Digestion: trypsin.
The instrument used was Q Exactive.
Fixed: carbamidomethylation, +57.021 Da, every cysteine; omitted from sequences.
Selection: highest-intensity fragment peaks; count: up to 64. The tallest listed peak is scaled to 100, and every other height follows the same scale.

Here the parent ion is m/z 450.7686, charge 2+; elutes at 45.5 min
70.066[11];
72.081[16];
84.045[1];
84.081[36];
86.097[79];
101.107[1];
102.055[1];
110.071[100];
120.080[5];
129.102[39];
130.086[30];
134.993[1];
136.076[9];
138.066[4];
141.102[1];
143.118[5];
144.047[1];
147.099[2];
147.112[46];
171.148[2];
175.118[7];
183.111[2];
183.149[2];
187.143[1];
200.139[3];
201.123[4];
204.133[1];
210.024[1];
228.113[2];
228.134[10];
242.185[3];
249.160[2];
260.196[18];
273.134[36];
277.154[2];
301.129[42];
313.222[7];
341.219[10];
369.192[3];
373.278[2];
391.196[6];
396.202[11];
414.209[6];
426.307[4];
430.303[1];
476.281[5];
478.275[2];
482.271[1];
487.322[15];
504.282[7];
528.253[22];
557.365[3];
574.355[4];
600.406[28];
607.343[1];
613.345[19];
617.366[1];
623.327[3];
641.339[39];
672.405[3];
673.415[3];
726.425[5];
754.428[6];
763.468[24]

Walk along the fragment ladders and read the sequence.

The precursor is at m/z 450.7686, its charge is 2+, and its neutral mass is 899.523 Da.

y-ion series, C-terminus onward, starting at 19.018 (water plus a proton):
y1 147.112: +128.094 = K
y2 260.196: +113.084 = L/I
y3 373.278: +113.082 = L/I
y4 430.303: +57.025 = G
y5 487.322: +57.019 = G
y6 600.406: +113.084 = L/I
y7 763.468: +163.062 = Y
From: last y ion; to: whole peptide (MH+); difference: 137.06 = H

Stepping through the b ions from the N-terminus, beginning from a proton (1.007):
b2 301.129: +300.122 = a gap that may be H + Y, or N + W (this step gives no order)
b3 414.209: +113.080 = L/I
b? 528.253: +114.044 = maybe N, or G + G
b? 641.339: +113.086 = L/I
b? 754.428: +113.089 = L/I
Delta (MH+ - H2O - last b): 128.09 = K

Match: HYIGGLLK, calculated mass 899.523 Da. The mass differences alone cannot distinguish L from I.

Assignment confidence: almost certain, 99%
Identified fragments: 84.081: immonium K-NH3, 86.097: immonium L/I, 101.107: immonium K, 110.071: immonium H, 129.102: y(1)-H2O+, 130.086: y(1)-NH3+, 136.076: immonium Y, 147.112: y(1)+, 228.134: int IGG, 242.185: y(2)-H2O+, 249.160: int YI-CO, 260.196: y(2)+, 273.134: a(2)+, 277.154: int YI, 301.129: b(2)+, 341.219: int IGGL, 373.278: y(3)+, 391.196: int YIGG, 396.202: b(3)-H2O+, 414.209: b(3)+, 430.303: y(4)+, 487.322: y(5)+, 528.253: b(5)+, 600.406: y(6)+, 613.345: a(6)+, 623.327: b(6)-H2O+, 641.339: b(6)+, 726.425: a(7)+, 754.428: b(7)+, 763.468: y(7)+